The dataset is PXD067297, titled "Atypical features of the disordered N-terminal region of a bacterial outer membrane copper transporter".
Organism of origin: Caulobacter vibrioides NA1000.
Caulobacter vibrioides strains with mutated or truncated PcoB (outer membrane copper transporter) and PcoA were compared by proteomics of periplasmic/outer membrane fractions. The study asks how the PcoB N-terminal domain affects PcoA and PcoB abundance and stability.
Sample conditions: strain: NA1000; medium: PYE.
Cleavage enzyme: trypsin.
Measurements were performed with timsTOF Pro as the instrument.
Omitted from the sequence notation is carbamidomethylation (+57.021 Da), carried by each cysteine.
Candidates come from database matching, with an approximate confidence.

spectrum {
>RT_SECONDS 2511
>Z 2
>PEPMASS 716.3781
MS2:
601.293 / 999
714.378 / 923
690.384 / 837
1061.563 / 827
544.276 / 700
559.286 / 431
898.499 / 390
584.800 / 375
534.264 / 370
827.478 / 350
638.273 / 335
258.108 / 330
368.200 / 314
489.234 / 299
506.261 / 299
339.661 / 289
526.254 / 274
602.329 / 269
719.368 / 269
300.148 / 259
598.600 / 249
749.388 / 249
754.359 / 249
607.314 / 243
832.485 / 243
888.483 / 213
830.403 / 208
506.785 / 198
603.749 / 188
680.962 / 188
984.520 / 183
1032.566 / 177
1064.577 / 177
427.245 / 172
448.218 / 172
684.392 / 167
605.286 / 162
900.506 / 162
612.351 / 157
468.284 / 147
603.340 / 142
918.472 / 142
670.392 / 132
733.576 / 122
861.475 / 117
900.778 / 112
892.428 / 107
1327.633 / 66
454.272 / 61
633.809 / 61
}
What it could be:
1. AGELYALLGPN(deam)GAGK 0.75
Precursor neutral mass: 1430.742 Da
Assignments: 544.276 y6+ | 601.293 y7+ | 714.378 y8+ | 898.499 y10+ | 1061.563 y11+ | 258.108 b3+ | 605.286 b6+ | 888.483 b9+